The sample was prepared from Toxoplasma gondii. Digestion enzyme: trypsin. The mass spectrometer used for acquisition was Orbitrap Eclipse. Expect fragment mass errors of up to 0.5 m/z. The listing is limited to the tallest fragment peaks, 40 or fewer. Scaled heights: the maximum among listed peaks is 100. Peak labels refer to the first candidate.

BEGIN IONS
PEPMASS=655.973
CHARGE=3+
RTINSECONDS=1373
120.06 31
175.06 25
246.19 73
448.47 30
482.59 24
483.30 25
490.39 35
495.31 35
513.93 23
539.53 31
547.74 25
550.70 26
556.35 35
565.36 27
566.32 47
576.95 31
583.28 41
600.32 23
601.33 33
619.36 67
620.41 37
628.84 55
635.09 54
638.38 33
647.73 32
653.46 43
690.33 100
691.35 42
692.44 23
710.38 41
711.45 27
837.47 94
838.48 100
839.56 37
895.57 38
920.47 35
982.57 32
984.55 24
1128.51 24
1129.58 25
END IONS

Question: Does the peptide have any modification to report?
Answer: Yes, record oxidation on M12.

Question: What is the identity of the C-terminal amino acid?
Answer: Arginine, R.

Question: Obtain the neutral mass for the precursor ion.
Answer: Subtract 1.00728 from the m/z and multiply the result by 3: 1964.897 Da.

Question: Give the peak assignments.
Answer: 120.06 -> immonium F, 175.06 -> y1+, 246.19 -> y2+, 448.47 -> b10++, 490.39 -> y4+, 495.31 -> b5+, 566.32 -> b6+, 619.36 -> y5+, 628.84 -> y11++, 653.46 -> b7+, 690.33 -> y6+, 691.35 -> y6+ isotope, 710.38 -> b8+, 837.47 -> y7+, 838.48 -> b9+, 839.56 -> b9+ isotope, 895.57 -> b10+, 982.57 -> b11+, 984.55 -> y8+, 1128.51 -> y10+, 1129.58 -> b12+

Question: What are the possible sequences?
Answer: RPAAVASGQGSM[Oxidation]FAEEDAR
How sure: 0.99
Not ruled out: none

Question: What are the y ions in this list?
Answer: y1, y2, y4, y5, y6, y7, y8, y10 and y11.